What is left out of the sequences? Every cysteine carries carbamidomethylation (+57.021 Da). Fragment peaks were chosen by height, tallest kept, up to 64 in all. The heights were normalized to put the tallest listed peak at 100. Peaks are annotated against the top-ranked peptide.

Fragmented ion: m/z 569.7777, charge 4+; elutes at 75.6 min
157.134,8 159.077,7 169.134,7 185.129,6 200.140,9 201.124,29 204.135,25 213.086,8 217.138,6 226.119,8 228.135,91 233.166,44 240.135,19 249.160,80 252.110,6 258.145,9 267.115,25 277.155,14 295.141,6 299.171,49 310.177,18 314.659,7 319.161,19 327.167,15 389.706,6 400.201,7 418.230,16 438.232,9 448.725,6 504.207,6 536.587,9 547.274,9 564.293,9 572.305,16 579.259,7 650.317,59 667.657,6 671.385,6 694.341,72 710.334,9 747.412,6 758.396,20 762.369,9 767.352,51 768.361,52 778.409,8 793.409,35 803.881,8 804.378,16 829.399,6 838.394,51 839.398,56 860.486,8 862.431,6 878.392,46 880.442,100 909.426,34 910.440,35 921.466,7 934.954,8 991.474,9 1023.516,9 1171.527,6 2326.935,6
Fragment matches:
438.232: y3
650.317: y5
778.409: y6
389.706: y6++
1171.527: y9
803.881: y13++
934.954: y15++
277.155: b2
258.145: y2-NH3
249.160: a2
Putative peptide: YLMYVHNLAYDDKPDYQK, 0.90
PTMs: none
Molecular formula: C105H150N24O31S
Bonds covered: 7 of 17
From protein: Serine/threonine-protein kinase VRK2 (Vrk2, Q8BN21)
Stretches of unproven order: Y1-L2, Y4-V5, H6-A9, Y10-D12, P14-D15, Y16-K18

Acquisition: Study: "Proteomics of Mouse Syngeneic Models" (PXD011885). This sample is of Mus musculus origin. Recorded for this sample: strain: A20; tumor type: B cell lymphoma; extract: membrane-enriched fraction. Protease: trypsin. MS instrument: Q Exactive | fragmentation: HCD.